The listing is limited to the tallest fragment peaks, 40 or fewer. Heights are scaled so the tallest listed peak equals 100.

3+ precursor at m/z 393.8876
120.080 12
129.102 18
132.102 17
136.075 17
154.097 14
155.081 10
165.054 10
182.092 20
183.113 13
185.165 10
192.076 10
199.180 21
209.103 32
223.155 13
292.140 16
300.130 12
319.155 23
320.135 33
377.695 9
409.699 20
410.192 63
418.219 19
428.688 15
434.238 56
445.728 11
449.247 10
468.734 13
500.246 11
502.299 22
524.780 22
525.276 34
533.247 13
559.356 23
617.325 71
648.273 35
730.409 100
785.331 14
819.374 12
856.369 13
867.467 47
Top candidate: IQAHIDRDVL
P(correct): 99%
Mods: none; Chemical formula: C51H86N16O16; Theoretical neutral mass: 1178.6408 Da; Explained intensity: 41%; Bond coverage: 5 of 9; Protein: Protein kinase C beta type (PRKCB, P05771); Location: 164-173; Protein's organism: Homo sapiens
What each peak is:
y1	132.10
y4	502.30
y5	617.33
y6	730.41
y7	867.47
y7(2+)	434.24
b9(2+)	524.78
y9-NH3(2+)	525.28
IDRD internal	500.25

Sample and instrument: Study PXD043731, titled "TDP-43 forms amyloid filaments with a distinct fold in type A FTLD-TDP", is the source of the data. The material is from Homo sapiens. Enzyme used for proteolysis: chymotrypsin. Note that the data were acquired on Orbitrap Eclipse with HCD fragmentation.